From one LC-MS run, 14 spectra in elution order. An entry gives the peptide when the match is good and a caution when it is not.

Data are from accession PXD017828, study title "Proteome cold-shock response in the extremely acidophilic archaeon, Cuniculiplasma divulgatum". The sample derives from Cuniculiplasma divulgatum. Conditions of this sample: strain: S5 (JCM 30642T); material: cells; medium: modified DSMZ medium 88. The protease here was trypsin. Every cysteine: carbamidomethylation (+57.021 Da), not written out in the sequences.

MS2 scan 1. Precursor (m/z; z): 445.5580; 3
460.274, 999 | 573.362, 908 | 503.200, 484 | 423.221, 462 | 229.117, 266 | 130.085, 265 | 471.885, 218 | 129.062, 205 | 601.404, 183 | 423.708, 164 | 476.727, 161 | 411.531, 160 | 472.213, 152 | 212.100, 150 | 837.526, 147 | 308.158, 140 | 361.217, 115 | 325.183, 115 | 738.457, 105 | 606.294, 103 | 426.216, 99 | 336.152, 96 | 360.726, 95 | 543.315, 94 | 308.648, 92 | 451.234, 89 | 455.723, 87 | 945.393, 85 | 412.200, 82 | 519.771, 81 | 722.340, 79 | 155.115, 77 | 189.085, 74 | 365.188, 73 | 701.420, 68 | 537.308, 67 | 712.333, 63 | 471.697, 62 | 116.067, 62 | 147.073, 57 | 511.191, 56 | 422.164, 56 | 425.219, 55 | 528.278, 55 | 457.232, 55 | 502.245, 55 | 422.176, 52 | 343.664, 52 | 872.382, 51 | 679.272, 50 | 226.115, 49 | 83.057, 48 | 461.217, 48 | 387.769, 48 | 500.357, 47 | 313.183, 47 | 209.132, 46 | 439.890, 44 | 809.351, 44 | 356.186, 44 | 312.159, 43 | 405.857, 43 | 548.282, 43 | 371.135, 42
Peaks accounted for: 422.176 [y3 +CDK], 606.294 [y5 +AI], 365.188 [b3 +NHL], 502.245 [b4 +H], 308.648 [b5^2 +N], 130.085 [y1-NH3], 476.727 [y8-H2O^2], 712.333 [b6-NH3], 356.186 [b6-H2O^2], 439.890 [prec-NH3^3]
Proposed peptide: NHLHNIAICDK (highly likely)

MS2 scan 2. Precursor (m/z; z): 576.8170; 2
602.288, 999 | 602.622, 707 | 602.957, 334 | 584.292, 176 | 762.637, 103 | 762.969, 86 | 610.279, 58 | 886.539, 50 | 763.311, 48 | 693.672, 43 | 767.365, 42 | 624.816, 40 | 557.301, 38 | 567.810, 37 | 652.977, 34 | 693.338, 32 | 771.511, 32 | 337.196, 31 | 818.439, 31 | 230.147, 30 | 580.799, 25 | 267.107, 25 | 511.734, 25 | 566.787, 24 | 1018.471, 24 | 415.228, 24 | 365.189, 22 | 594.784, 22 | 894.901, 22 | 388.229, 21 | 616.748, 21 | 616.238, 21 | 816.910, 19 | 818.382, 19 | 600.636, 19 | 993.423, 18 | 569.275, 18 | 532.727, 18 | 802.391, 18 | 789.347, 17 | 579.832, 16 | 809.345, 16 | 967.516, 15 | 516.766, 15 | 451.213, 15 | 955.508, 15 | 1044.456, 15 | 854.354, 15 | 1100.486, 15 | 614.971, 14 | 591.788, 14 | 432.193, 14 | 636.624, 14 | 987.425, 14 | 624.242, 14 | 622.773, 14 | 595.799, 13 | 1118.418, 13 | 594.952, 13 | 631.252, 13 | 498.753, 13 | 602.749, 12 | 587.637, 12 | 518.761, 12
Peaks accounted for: 771.511 [y7], 886.539 [y8 +D], 267.107 [b2 +EH], 567.810 [prec-H2O^2]
Proposed peptide: EHDIVLGTIR (about even)

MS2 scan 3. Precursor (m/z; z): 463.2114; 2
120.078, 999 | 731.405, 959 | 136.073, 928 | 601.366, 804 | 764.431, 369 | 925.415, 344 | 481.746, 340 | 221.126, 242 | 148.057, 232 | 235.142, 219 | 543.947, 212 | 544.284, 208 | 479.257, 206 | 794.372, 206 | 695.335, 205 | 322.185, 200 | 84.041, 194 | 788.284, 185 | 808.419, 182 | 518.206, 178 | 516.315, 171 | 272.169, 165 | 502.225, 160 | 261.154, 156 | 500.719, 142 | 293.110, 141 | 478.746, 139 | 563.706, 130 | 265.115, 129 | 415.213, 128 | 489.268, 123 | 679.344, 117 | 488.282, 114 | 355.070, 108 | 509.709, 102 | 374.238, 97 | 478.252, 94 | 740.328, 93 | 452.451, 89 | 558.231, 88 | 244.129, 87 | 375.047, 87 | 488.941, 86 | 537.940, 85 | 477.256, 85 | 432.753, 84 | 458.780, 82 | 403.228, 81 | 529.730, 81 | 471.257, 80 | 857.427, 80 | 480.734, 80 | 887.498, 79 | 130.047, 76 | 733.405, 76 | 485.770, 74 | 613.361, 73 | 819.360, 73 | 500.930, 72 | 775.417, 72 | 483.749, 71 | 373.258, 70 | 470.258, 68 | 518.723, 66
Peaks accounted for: 322.185 [y2 +FR], 679.344 [y5 +EID], 794.372 [y6 +D], 120.078 [immonium F]
Proposed peptide: MDEIDFR (highly likely)

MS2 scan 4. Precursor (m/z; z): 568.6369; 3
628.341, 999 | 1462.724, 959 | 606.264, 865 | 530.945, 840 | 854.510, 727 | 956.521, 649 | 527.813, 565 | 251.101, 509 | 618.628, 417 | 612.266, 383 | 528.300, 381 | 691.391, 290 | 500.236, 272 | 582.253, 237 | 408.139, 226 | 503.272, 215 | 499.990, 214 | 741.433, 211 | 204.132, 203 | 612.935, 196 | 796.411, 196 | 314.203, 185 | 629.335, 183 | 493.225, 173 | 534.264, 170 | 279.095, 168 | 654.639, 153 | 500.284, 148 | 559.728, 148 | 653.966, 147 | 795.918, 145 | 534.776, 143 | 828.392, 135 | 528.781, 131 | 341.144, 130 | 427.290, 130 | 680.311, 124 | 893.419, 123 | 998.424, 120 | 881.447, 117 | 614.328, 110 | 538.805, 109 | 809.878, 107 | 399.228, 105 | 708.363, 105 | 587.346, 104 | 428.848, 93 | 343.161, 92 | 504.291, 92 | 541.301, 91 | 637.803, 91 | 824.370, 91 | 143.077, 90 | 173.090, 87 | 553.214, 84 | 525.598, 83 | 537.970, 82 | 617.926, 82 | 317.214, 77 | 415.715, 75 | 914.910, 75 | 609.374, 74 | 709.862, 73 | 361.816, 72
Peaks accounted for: 204.132 [y2 +GK], 317.214 [y3 +I], 956.521 [y8], 528.300 [y9^2 +V], 1462.724 [y12 +DYE], 795.918 [y13^2 +K], 530.945 [y13^3], 637.803 [b10^2]
Proposed peptide: IKDYEVPEHYLIGK (almost certain)

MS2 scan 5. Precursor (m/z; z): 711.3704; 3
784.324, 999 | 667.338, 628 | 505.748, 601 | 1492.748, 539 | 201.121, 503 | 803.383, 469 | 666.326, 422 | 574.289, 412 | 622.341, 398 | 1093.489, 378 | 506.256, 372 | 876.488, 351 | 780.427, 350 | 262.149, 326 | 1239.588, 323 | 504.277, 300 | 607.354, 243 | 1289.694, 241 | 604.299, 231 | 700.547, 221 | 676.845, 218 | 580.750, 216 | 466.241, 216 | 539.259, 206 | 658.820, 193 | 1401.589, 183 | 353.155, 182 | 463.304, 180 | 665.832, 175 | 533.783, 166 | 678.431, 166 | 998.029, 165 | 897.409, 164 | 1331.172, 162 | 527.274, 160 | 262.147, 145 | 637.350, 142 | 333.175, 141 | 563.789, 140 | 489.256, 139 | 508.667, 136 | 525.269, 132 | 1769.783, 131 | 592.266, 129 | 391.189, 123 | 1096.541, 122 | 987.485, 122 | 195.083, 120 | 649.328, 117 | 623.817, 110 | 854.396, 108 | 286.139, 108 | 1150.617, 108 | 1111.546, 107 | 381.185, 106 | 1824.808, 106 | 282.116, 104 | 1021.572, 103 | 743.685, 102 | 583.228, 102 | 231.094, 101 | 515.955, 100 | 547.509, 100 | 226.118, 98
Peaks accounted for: 262.149 [y2 +SR], 391.189 [y3 +E], 504.277 [y4 +L], 667.338 [y5 +Y], 780.427 [y6 +L], 1021.572 [y8 +QI], 1150.617 [y9 +E], 998.029 [y18^2], 282.116 [b3 +HGS], 353.155 [b4 +A], 466.241 [b5 +I], 854.396 [b9], 1111.546 [b11 +KE], 1239.588 [b12 +Q], 676.845 [b13^2 +I], 649.328 [y5-H2O], 876.488 [y7-NH3]
Proposed peptide: HGSAISSVDKEQILYLESR (almost certain)

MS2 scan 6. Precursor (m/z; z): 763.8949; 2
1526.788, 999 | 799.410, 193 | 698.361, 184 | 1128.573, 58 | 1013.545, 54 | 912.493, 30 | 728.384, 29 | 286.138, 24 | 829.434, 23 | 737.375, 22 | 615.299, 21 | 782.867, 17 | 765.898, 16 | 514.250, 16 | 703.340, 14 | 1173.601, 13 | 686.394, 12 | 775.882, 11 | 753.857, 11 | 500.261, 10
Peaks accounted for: 500.261 [y5], 698.361 [y7 +PT], 799.410 [y8 +T], 912.493 [y9 +I], 1013.545 [y10 +T], 1128.573 [y11 +D], 286.138 [b3 +GID], 514.250 [b5 +LD], 615.299 [b6 +T], 728.384 [b7 +I], 829.434 [b8 +T], 1526.788 [prec]
Proposed peptide: GIDLDTITPTGPNGR (almost certain)

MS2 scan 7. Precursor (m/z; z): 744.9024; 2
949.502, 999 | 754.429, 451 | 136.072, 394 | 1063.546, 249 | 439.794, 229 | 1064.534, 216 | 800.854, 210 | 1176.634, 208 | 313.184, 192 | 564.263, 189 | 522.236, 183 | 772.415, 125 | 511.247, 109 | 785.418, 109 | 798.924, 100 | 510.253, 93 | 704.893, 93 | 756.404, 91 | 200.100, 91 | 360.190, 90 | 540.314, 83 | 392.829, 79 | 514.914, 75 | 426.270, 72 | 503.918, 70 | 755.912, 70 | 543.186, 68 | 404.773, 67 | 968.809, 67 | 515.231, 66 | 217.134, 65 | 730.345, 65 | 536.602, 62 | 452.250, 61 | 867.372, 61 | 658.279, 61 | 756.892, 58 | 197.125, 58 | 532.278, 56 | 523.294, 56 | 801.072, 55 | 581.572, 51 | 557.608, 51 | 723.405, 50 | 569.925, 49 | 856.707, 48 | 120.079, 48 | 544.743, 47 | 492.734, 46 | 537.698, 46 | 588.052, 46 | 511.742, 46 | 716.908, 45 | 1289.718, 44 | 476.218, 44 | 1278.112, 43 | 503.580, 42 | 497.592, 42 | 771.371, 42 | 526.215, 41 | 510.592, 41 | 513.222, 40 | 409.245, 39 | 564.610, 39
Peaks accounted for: 452.250 [y4], 723.405 [y7 +GTI], 949.502 [y9 +PE], 1063.546 [y10 +N], 532.278 [y10^2], 1176.634 [y11 +L], 1289.718 [y12 +L], 200.100 [b2 +QA], 313.184 [b3 +L], 426.270 [b4 +L], 540.314 [b5 +N], 409.245 [b4-NH3], 523.294 [b5-NH3]
Proposed peptide: QALLNPEGTIYAAK (highly likely)

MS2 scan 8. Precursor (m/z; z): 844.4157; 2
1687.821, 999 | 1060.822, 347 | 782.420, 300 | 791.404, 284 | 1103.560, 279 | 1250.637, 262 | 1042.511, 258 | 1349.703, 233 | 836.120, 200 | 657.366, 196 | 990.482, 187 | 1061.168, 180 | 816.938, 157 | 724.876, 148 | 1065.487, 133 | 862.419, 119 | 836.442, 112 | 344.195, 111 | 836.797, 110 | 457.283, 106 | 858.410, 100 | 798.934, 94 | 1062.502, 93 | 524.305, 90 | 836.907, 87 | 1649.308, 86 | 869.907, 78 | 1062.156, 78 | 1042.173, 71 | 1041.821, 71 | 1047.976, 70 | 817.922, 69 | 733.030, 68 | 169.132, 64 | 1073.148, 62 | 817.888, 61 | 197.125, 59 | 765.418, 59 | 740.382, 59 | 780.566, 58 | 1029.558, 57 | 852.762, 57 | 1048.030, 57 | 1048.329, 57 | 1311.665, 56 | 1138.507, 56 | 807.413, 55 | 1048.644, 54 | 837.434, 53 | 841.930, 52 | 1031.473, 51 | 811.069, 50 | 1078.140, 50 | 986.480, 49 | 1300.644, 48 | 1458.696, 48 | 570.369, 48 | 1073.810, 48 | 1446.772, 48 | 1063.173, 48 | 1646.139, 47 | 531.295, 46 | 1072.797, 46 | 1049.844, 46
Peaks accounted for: 657.366 [y6], 1031.473 [b10], 1311.665 [y12-H2O], 1687.821 [prec]
Proposed peptide: DSGVDESDLLPINASR (about even)

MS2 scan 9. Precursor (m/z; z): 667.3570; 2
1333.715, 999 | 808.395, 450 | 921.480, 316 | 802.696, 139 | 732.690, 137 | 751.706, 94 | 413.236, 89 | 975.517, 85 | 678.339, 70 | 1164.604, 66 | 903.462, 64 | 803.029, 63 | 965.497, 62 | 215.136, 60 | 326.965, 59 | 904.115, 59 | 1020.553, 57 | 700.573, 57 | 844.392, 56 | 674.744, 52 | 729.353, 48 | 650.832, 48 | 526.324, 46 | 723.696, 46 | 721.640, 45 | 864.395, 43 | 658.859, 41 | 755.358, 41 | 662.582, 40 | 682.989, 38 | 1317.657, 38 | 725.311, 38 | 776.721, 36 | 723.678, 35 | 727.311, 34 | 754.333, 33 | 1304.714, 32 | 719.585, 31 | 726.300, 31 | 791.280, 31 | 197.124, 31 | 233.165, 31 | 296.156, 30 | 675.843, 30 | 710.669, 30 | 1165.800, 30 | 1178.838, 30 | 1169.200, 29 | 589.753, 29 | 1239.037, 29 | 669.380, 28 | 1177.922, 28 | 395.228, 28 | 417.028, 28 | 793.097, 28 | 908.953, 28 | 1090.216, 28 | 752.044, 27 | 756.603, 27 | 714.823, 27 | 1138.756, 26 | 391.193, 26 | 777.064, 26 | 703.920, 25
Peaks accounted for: 391.193 [y3 +ESR], 808.395 [y7], 921.480 [y8 +I], 1020.553 [y9 +V], 413.236 [b4], 526.324 [b5 +I], 903.462 [y8-H2O], 395.228 [b4-H2O], 215.136 [a2], 1333.715 [prec]
Proposed peptide: EIAVIGNFVESR (highly likely)

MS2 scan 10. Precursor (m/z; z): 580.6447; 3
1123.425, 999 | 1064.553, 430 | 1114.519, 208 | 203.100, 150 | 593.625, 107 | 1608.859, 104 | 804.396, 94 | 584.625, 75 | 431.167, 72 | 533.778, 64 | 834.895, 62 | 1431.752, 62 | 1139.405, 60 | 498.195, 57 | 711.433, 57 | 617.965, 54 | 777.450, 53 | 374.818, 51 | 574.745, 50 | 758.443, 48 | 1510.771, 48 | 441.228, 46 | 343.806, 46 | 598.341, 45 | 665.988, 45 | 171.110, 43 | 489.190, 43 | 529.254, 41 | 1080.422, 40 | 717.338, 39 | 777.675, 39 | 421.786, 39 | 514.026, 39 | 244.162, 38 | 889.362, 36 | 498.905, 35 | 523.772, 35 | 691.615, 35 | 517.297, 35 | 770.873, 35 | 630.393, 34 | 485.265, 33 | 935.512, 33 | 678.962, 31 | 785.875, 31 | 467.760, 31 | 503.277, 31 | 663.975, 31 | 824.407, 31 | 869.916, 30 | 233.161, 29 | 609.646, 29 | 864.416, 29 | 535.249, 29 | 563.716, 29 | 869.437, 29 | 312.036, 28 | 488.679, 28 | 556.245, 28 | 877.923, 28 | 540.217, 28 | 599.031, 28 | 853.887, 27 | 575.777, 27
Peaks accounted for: 517.297 [y5], 630.393 [y6 +L], 777.450 [y7 +F], 717.338 [b7], 864.416 [b8 +F]
Proposed peptide: IKDSGSEFVFLADLAK (highly likely)

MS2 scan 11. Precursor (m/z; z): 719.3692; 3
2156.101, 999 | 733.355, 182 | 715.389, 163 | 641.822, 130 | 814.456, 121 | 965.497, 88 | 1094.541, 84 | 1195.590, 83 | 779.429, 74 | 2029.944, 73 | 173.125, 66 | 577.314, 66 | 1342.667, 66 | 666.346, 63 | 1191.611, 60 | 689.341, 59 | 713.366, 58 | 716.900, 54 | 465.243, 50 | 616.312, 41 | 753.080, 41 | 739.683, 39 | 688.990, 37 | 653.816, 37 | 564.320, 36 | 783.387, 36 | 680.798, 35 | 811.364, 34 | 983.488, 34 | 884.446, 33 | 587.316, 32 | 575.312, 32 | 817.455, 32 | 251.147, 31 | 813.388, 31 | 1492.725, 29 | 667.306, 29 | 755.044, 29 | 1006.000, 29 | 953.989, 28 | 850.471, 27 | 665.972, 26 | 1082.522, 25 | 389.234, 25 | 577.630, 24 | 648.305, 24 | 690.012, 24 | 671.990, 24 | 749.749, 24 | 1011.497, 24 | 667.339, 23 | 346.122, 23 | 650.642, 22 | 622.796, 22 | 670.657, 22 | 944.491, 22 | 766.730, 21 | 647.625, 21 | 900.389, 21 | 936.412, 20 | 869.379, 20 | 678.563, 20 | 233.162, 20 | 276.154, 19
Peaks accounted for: 276.154 [y2 +EK], 389.234 [y3 +L], 666.346 [y5 +NY], 779.429 [y6 +I], 850.471 [y7 +A], 965.497 [y8 +D], 1094.541 [y9 +E], 1195.590 [y10 +T], 1342.667 [y11 +F], 251.147 [b2 +IH], 616.312 [b6], 715.389 [b7 +V], 814.456 [b8 +V], 1191.611 [b11 +FTE], 653.816 [b12^2 +D], 689.341 [b13^2 +A], 884.446 [b16^2 +INY], 944.491 [b9-NH3], 587.316 [b11-H2O^2], 713.366 [prec-H2O^3], 2156.101 [prec], 346.122 [int. TED], 465.243 [int. PPNGV]
Proposed peptide: IHPPNGVVFTEDAINYLEK (almost certain)

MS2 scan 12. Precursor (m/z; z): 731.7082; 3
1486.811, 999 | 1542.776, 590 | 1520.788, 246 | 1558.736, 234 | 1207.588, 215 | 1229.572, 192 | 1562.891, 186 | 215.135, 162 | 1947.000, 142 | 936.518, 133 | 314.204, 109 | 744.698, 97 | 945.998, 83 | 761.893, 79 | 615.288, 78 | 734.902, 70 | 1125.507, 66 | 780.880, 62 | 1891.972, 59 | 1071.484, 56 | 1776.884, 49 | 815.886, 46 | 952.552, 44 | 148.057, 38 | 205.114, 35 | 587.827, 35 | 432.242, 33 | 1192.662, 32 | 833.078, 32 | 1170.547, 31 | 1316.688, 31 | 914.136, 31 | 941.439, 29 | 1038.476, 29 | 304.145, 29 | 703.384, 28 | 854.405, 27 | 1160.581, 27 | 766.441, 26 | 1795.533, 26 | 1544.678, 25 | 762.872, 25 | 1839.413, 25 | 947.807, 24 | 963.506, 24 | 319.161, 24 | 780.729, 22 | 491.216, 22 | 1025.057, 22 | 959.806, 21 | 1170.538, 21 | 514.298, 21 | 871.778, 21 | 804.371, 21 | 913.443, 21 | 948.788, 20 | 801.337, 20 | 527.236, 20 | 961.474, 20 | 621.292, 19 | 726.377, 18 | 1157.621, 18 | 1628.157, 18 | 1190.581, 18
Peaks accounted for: 304.145 [y3 +GVE], 766.441 [y7], 952.552 [y9 +SV], 1071.484 [b11], 1170.538 [b12 +V], 621.292 [b13^2 +A], 1776.884 [b18], 1947.000 [b20 +LG], 527.236 [b11-H2O^2]
Proposed peptide: TAMIHNMAGSGVASVVHILGVE (highly likely)

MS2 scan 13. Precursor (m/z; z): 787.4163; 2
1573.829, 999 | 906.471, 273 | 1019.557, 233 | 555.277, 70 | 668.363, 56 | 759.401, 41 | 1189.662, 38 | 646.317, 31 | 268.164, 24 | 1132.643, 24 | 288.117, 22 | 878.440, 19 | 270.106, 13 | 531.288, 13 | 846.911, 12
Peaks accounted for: 531.288 [y4], 646.317 [y5 +D], 759.401 [y6 +L], 906.471 [y7 +F], 1019.557 [y8 +I], 1132.643 [y9 +L], 1189.662 [y10 +G], 288.117 [b3 +TAD], 555.277 [b6 +PGL], 668.363 [b7 +I], 270.106 [b3-H2O], 1573.829 [prec], 268.164 [int. PGL]
Proposed peptide: TADPGLIFLDEINR (almost certain)

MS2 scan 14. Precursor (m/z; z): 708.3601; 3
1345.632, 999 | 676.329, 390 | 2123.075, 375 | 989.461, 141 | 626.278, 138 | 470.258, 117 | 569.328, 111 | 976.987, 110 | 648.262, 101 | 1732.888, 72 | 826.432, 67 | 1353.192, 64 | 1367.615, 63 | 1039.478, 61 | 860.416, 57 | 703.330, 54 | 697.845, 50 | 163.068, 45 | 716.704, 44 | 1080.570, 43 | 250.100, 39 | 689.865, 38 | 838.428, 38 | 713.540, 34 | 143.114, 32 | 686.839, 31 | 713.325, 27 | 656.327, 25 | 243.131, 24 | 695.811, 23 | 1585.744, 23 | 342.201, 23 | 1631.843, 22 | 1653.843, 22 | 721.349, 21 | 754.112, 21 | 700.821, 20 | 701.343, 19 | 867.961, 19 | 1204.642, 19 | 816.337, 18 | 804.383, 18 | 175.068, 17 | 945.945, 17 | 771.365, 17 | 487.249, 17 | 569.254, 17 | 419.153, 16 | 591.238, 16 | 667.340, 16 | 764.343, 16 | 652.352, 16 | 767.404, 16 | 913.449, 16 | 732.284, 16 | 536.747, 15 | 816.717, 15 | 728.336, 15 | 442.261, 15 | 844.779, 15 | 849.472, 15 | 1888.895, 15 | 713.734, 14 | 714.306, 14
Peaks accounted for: 1204.642 [y10], 652.352 [y11^2 +V], 1631.843 [y14 +VND], 1732.888 [y15 +T], 976.987 [y17^2 +GY], 701.343 [y12-NH3^2], 2123.075 [prec]
Proposed peptide: GIGYTVNDVLQMVDKDSLR (highly likely)